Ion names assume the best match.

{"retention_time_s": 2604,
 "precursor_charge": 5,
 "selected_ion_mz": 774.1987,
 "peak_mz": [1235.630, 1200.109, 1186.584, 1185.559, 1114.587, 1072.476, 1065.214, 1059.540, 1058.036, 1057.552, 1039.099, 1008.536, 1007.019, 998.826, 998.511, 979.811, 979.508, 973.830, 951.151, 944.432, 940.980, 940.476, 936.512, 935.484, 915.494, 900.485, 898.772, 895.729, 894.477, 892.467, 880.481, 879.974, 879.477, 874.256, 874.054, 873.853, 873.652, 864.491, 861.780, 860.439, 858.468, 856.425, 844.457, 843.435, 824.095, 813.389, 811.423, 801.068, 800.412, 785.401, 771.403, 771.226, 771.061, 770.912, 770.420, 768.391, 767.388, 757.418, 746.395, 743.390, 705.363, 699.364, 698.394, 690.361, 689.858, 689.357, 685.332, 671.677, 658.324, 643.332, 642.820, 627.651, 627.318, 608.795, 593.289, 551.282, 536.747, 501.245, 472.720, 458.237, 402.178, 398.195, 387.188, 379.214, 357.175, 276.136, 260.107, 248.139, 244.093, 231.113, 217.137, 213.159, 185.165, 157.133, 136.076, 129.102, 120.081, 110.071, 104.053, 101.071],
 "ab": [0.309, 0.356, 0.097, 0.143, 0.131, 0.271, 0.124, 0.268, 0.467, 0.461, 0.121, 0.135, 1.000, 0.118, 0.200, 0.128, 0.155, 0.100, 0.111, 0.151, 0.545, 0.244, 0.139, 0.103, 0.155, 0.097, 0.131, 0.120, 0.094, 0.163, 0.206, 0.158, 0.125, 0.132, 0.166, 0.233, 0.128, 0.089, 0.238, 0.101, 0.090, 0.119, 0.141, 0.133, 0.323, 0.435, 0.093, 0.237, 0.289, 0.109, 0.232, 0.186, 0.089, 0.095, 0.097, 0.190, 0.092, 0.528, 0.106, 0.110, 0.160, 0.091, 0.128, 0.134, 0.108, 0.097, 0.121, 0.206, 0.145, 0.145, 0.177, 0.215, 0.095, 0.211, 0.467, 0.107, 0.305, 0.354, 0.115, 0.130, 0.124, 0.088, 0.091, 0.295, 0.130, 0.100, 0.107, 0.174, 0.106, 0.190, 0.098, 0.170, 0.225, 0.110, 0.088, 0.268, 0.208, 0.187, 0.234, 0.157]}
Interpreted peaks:
101.07,imm Q
104.05,imm M
110.07,imm H
120.08,imm F
129.10,y1-H2O
136.08,imm Y
244.09,internal-AGD
357.18,internal-IAGD
387.19,internal-GDIT
398.20,b7-H2O 2+
402.18,b3
472.72,b8 2+
501.25,b4
536.75,b9 2+
593.29,b10 2+
642.82,b11 2+
671.68,y17 3+
685.33,b6
690.36,b12-H2O 2+
699.36,b12 2+
705.36,y18 3+
785.40,a7
800.41,y21 3+
813.39,b7
824.10,y22 3+
860.44,y7
861.78,y23 3+
944.43,b8
998.51,y17-NH3 2+
1007.02,y17 2+
1057.55,y18 2+
1072.48,b9
1185.56,b10
1200.11,y21 2+
1235.63,y22 2+
Assignment: THYVPSQMQLVIAGDITPEQGKAWVEKYFGSMKK, probability 90%
Modifications: none | Share of listed intensity explained: 44% | Cleavages seen: 13 of 33 | Observed mass: 3865.957 Da | Residues whose order the peaks leave open: T1-Y3, P5-S6, G14-I16, P18-K27, Y28-K34

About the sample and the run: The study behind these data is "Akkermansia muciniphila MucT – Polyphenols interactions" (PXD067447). This one is from Akkermansia muciniphila ATCC BAA-835. Recorded for this sample: strain: MucT (ATCC BAA-835); material: cells; medium: basal medium; treatment: vehicle control; time: 12 h. The digesting enzyme was trypsin. How were the spectra acquired? On Orbitrap Exploris 480, using HCD.